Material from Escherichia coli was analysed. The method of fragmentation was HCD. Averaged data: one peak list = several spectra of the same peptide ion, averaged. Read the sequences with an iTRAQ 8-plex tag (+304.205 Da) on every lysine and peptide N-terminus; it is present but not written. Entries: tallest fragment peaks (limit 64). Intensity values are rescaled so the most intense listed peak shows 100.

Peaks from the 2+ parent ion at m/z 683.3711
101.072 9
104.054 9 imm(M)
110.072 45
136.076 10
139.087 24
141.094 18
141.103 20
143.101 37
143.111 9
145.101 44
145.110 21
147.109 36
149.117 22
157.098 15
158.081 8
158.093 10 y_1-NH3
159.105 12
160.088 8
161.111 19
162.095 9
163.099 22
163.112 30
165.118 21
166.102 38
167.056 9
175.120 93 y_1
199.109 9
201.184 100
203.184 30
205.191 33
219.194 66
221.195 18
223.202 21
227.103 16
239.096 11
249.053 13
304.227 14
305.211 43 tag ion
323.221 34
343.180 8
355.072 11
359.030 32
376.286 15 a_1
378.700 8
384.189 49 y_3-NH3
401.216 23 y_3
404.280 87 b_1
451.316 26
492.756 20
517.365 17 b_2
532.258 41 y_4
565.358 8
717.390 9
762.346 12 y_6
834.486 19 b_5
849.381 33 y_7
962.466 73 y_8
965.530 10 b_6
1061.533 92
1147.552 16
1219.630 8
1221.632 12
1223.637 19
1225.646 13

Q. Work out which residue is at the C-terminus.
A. R (arginine).

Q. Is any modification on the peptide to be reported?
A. The answer is no.

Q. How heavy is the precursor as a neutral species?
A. Taking the proton mass 1.00728 off the m/z and then multiplying by 2 gives 1364.728 Da.

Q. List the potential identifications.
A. VLSTEMPER
Match confidence: 99%